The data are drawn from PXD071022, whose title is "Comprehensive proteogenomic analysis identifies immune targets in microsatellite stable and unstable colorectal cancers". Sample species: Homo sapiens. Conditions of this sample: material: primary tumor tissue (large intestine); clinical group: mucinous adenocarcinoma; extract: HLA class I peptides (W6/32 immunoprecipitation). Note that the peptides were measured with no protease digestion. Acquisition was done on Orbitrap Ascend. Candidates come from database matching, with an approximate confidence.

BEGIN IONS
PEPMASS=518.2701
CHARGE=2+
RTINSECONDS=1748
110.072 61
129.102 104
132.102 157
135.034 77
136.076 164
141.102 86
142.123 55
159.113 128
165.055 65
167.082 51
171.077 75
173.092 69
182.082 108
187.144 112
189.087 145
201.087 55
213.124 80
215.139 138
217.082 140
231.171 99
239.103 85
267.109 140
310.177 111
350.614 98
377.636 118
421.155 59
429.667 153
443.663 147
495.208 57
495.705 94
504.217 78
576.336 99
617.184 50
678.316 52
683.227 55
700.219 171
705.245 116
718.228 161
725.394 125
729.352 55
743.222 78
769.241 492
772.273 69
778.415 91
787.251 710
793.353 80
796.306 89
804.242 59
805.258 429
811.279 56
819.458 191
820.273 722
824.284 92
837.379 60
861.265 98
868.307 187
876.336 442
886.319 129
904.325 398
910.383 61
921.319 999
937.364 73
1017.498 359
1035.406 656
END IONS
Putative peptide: SEGSVSTKQI [very likely, 90%]
Modifications: none | Theoretical neutral mass: 1034.5244 Da | Precursor mass error: +1.2 ppm | Share of listed intensity explained: 7% | Backbone bonds with an ion: 3 of 9 | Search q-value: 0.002 | Taxon: Homo sapiens | Observed mass: 1034.526 Da | Order not fixed by the main ion series: S1-E2, G3-V5, S6-Q9
Assigned peaks:
| m/z | ion |
|---|---|
| 819.458 | y8 |
| 132.102 | y1 |
| 189.087 | a2 |
| 217.082 | b2 |
| 576.336 | y5 |